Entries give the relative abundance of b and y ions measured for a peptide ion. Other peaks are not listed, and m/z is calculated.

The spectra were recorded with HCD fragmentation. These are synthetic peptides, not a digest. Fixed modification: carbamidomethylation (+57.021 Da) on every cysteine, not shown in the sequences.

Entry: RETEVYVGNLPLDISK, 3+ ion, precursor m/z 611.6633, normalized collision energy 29
147.113 6 y1
234.145 7 y2
308.158 2 b5++
336.700 14 y6++
347.229 5 y3
387.199 1 b3
389.690 6 b6++
393.242 3 y7++
439.224 4 b7++
462.256 6 y4
467.735 3 b8++
516.241 13 b4
524.757 2 b9++
528.308 1 y10++
575.340 7 y5
581.299 19 b10++
615.310 61 b5
659.374 1 y12++
672.393 100 y6
774.419 2 y14++
778.373 87 b6
785.477 15 y7
877.441 13 b7
899.520 12 y8
934.463 14 b8
956.541 40 y9
1048.506 33 b9
1055.609 7 y10
1161.590 5 b10
1218.673 1 y11

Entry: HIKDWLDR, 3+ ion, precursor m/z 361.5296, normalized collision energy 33
175.119 77 y1
190.126 1 b3++
202.119 3 y3++
247.640 22 b4++
251.150 53 b2
290.146 76 y2
340.679 11 b5++
379.245 2 b3
397.221 2 b6++
403.230 100 y3
416.719 10 y6++
473.261 4 y7++
494.272 13 b4
589.309 31 y4
680.352 3 b5
704.336 22 y5
832.431 4 y6

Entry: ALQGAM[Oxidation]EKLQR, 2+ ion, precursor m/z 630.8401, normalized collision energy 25
175.119 15 y1
185.128 22 b2
303.178 12 y2
313.187 16 b3
370.208 6 b4
410.721 1 y6++
416.262 16 y3
441.246 7 b5
446.239 3 y7++
474.750 22 y8++
538.779 100 y9++
544.357 12 y4
588.281 3 b6
595.322 29 y10++
673.399 10 y5
717.324 6 b7
820.435 16 y6
845.419 5 b8
891.472 9 y7
948.493 62 y8
958.503 7 b9
1076.552 20 y9
1086.561 8 b10

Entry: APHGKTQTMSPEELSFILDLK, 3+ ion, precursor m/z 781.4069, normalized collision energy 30
147.113 16 y1
169.097 4 b2
260.197 42 y2
375.224 13 y3
488.308 18 y4
520.253 35 b10++
601.392 10 y5
633.301 5 b12++
652.361 79 y11++
697.822 14 b13++
748.460 13 y6
754.364 6 b14++
761.397 6 y13++
835.492 43 y7
948.576 21 y8
1039.499 34 b10
1077.619 24 y9
1206.662 19 y10
1303.714 100 y11

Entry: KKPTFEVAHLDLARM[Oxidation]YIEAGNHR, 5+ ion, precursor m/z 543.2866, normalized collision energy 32
129.102 100 b2++
156.593 3 y2++
175.119 36 y1
213.614 1 y3++
242.125 4 y4++
257.197 15 b2
277.643 12 y5++
312.178 6 y2
366.208 1 b6++
415.742 1 b7++
426.221 8 y3
482.914 1 y12+++
483.242 16 y4
519.790 3 b9++
554.279 23 y5
558.951 3 y14+++
585.319 3 b15+++
604.637 16 y15+++
628.316 6 y16+++
633.846 3 b11++
639.673 3 b16+++
661.339 5 y17+++
667.325 5 y11++
683.322 18 y6
704.353 7 y18+++
720.382 4 b18+++
723.867 6 y12++
731.409 2 b6
753.376 12 y19+++
781.381 13 y13++
787.059 10 y20+++
819.409 3 y21+++
837.923 12 y14++
906.452 5 y15++

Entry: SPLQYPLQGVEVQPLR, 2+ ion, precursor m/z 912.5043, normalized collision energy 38
175.119 20 y1
185.092 30 b2
298.176 28 b3
385.256 20 y3
426.235 29 b4
513.314 5 y4
589.298 4 b5
612.383 11 y5
741.425 5 y6
897.515 20 y8
1025.574 11 y9
1138.658 9 y10
1235.711 100 y11
1398.774 22 y12